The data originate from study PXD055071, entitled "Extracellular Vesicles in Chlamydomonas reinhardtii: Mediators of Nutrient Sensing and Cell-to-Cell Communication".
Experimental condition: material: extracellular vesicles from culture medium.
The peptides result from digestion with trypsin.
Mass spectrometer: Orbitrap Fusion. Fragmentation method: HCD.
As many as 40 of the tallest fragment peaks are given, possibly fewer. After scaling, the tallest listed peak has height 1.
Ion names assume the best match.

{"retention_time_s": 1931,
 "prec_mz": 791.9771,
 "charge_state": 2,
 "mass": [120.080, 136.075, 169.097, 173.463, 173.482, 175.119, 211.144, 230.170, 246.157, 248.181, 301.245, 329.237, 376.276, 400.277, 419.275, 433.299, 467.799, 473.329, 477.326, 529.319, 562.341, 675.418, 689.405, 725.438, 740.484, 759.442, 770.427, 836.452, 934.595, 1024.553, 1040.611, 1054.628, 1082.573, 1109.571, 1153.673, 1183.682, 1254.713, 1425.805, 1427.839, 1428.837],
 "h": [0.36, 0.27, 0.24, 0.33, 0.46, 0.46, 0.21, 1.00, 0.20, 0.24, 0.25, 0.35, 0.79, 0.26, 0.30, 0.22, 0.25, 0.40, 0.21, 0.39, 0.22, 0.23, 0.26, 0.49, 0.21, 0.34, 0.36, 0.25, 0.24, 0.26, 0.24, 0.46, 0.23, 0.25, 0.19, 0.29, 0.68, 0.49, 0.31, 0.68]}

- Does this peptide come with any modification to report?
  Yes: a TMT 6/10/11-plex tag on the N-terminus.

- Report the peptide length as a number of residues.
  The peptide has 13 residues.

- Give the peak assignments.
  [(175.119, "y1"), (246.157, "y2"), (1054.628, "y10"), (1183.682, "y11"), (1254.713, "y12"), (329.237, "b1"), (400.277, "b2"), (529.319, "b3"), (1040.611, "b8"), (1153.673, "b9"), (301.245, "a1"), (230.170, "cleaved tag")]

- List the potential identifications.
  (+229.16)-VAEAQQLALALAR (prob. 99%)

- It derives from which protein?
  fructose-bisphosphate aldolase (CHLRE_02g093450v5, A8I9H5), residues 314 to 326.

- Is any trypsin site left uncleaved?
  None.